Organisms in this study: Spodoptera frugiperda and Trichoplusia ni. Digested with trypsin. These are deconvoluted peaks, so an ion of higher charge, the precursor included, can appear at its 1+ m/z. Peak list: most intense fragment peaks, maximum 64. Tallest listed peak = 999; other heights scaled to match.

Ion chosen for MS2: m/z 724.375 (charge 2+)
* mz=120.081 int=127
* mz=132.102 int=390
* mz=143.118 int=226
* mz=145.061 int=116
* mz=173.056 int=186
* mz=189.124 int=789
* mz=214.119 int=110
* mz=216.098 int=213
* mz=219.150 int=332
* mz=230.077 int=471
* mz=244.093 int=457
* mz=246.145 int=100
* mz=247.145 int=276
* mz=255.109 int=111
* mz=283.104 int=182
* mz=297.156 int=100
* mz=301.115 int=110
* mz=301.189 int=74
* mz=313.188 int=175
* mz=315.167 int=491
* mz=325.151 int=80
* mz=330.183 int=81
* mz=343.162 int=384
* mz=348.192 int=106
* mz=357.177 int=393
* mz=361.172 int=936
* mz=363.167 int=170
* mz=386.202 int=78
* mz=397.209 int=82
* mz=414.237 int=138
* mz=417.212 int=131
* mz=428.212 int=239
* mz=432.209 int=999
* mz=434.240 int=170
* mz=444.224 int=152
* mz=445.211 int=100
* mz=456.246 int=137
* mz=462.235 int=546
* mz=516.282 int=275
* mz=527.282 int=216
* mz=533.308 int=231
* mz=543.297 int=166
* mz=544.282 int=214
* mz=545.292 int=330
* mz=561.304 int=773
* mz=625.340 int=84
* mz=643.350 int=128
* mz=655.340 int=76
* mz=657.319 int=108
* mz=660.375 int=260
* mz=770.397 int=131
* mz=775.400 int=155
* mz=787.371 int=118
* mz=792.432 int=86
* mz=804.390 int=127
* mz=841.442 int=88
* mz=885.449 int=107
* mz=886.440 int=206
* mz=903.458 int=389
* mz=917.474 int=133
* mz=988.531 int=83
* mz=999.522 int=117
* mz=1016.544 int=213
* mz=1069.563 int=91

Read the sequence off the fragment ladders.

The precursor, m/z 724.375 with charge state 2+, has neutral mass 1446.735 Da.

The y-ion series, read from the C-terminus, with a start of 19.018 (water plus a proton):
y1 132.102: +113.084 = L/I
y2 189.124: +57.022 = G
y3 246.145: +57.021 = G
y4 361.172: +115.027 = perhaps D
y5 432.209: +71.037 = A
y6 545.292: +113.083 = L/I
Subtract the last y ion from the whole peptide (MH+): 902.45 = a gap that this step does not resolve

b series, read from the N-terminus, starting from a proton (1.007):
b2 247.145: +246.138 = possibly F + V
b3 348.192: +101.047 = T
b4 462.235: +114.043 = N
b5 561.304: +99.069 = V
b6 660.375: +99.071 = V
b7 775.400: +115.025 = D
b8 903.458: +128.058 = Q
b9 1016.544: +113.086 = L/I

From these steps alone: <246.138>TNVVDQLA<115.027>GGL. L stands for leucine or isoleucine, which have the same mass.

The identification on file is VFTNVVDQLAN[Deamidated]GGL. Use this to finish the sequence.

VF accounts for the 246.138 gap (calc. 246.137).
N[Deamidated] accounts for the 115.027 gap (calc. 115.027).
Total: 1446.735 Da calculated, 1446.735 Da from the precursor.

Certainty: 0.99
Fragment matches: 120.081 immonium F, 132.102 y1, 145.061 internal N[Deamidated]G-CO, 173.056 internal N[Deamidated]G, 189.124 y2, 214.119 internal NV, 216.098 internal TN, 219.150 a2, 230.077 internal N[Deamidated]GG, 244.093 internal DQ, 246.145 y3, 247.145 b2, 297.156 internal TNV-H2O, 301.115 internal AN[Deamidated]GG, 313.188 internal NVV, 315.167 internal TNV, 330.183 b3-H2O, 343.162 y4-H2O, 348.192 b3, 357.177 internal DQL, 361.172 y4, 363.167 internal FTN, 414.237 internal TNVV, 428.212 internal NVVD, 432.209 y5, 434.240 a4, 444.224 b4-H2O, 445.211 b4-NH3, 456.246 internal VDQL, 462.235 b4, 533.308 a5, 543.297 b5-H2O, 544.282 b5-NH3, 545.292 y6, 561.304 b5, 643.350 b6-NH3, 660.375 b6, 775.400 b7, 885.449 b8-H2O, 886.440 b8-NH3, 903.458 b8, 999.522 b9-NH3, 1016.544 b9, 1069.563 b10-H2O